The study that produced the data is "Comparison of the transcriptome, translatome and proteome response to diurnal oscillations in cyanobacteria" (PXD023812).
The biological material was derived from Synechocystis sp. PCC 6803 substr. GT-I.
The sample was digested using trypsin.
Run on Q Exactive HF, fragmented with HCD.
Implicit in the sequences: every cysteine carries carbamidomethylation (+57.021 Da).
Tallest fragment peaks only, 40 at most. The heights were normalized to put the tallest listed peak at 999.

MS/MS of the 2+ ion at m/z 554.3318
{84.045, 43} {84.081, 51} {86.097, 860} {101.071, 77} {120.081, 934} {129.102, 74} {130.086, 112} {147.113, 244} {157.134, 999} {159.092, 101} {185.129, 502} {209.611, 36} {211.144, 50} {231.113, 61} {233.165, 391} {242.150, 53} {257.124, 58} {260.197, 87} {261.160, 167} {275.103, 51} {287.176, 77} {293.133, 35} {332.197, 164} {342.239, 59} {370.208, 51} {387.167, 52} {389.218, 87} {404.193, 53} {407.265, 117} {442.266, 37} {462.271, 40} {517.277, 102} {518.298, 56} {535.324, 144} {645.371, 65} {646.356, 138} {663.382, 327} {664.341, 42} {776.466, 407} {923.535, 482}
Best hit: ALFLQQFIK, probability 99%
Theoretical neutral mass: 1106.6488 Da; Precursor error: +0.2 ppm; Share of listed intensity explained: 91%; Protein: Probable cytosol aminopeptidase (pepA, P73971); Observed mass: 1106.649 Da; Order not fixed by the main ion series: A1-L2
Interpreted peaks:
{84.045, 43}(immonium Q-NH3) {84.081, 51}(immonium K-NH3) {86.097, 860}(immonium L/I) {101.071, 77}(immonium Q) {120.081, 934}(immonium F) {129.102, 74}(y1-H2O) {130.086, 112}(y1-NH3) {147.113, 244}(y1) {157.134, 999}(a2) {159.092, 101}(unknown) {185.129, 502}(b2) {209.611, 36}(unknown) {211.144, 50}(unknown) {231.113, 61}(unknown) {233.165, 391}(LF-CO internal) {242.150, 53}(LQ internal) {257.124, 58}(QQ internal) {260.197, 87}(y2) {261.160, 167}(LF internal) {275.103, 51}(unknown) {287.176, 77}(unknown) {293.133, 35}(unknown) {332.197, 164}(b3) {342.239, 59}(unknown) {370.208, 51}(LQQ internal) {387.167, 52}(unknown) {389.218, 87}(FLQ internal) {404.193, 53}(QQF internal) {407.265, 117}(y3) {442.266, 37}(unknown) {462.271, 40}(y7++) {517.277, 102}(FLQQ internal) {518.298, 56}(y4-NH3) {535.324, 144}(y4) {645.371, 65}(unknown) {646.356, 138}(y5-NH3) {663.382, 327}(y5) {664.341, 42}(unknown) {776.466, 407}(y6) {923.535, 482}(y7)